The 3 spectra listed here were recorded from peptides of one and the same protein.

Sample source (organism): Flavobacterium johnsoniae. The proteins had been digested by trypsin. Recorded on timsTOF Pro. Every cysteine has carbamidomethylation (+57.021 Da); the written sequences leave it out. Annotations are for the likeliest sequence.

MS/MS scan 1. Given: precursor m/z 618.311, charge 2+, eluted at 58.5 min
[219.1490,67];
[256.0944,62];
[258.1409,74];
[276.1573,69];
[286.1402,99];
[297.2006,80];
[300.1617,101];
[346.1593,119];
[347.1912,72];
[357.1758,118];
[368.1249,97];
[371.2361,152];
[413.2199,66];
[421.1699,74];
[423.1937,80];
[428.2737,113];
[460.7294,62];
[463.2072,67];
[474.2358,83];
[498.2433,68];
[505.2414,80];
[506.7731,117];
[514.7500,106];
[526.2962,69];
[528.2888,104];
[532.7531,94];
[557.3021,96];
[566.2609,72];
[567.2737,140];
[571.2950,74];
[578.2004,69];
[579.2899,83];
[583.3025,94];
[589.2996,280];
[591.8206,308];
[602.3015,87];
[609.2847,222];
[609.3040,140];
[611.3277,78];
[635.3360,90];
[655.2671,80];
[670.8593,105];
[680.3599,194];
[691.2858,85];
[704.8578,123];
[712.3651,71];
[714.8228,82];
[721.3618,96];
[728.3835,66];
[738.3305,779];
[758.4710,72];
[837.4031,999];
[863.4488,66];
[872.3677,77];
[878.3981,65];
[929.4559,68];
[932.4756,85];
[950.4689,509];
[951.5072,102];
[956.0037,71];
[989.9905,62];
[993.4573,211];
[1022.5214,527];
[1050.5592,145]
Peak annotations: 276.1573 = y2 | 347.1912 = y3 | 609.2847 = y5 | 738.3305 = y6 | 837.4031 = y7 | 950.4689 = y8 | 286.1402 = b3 | 932.4756 = y8-H2O | 258.1409 = a3 | 609.3040 = precursor-H2O^2+
Suggested sequence: ADVLVEDFAEK - confident, 99%

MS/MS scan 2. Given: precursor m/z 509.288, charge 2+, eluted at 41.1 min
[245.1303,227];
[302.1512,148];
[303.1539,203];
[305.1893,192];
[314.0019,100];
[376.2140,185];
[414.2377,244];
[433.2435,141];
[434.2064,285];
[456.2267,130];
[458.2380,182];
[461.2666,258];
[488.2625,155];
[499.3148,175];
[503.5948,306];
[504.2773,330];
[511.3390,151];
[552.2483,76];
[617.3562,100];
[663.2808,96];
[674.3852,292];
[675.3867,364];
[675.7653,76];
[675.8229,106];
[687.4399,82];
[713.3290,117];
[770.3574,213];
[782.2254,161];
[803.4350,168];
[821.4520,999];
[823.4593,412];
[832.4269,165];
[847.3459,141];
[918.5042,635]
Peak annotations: 433.2435 = y4 | 504.2773 = y5 | 617.3562 = y6 | 674.3852 = y7 | 821.4520 = y8 | 918.5042 = y9 | 803.4350 = y8-H2O | 302.1512 = internal-PFG | 414.2377 = internal-IAQT
Suggested sequence: VPFGIAQTGK - confident, 99%

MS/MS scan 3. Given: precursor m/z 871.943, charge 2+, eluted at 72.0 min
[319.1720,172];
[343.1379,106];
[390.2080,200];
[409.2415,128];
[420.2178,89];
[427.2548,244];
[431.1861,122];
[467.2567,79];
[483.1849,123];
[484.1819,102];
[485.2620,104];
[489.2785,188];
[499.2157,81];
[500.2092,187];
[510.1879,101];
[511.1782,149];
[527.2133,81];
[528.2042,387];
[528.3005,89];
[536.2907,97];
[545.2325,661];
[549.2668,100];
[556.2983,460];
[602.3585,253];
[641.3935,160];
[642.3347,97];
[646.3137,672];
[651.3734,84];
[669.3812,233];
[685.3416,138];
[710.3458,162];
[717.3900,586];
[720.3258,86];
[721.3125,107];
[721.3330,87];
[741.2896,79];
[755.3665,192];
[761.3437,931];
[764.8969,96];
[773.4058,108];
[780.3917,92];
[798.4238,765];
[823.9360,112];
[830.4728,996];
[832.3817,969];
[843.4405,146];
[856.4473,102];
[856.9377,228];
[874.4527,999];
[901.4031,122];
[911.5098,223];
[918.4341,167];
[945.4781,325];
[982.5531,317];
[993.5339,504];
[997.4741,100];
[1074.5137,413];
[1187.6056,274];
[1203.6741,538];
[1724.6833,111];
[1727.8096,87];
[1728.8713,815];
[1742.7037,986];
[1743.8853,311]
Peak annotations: 319.1720 = y3 | 420.2178 = y4 | 549.2668 = y5 | 646.3137 = y6 | 761.3437 = y7 | 832.3817 = y8 | 945.4781 = y9 | 1074.5137 = y10 | 1187.6056 = y11 | 427.2548 = b4 | 556.2983 = b5 | 669.3812 = b6 | 798.4238 = b7 | 911.5098 = b8 | 982.5531 = b9 | 409.2415 = b4-H2O | 651.3734 = b6-H2O | 528.3005 = a5 | 485.2620 = internal-LIEE
Suggested sequence: ALIEELEIADPETGSR - confident, 99%

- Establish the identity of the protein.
  Glycine--tRNA ligase (glyQS, A0A1M5RV21).

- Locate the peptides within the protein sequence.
  ADVLVEDFAEK (102-112), ALIEELEIADPETGSR (172-187), VPFGIAQTGK (238-247).

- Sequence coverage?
  The coverage comes to 37 of 513 residues, or 7%.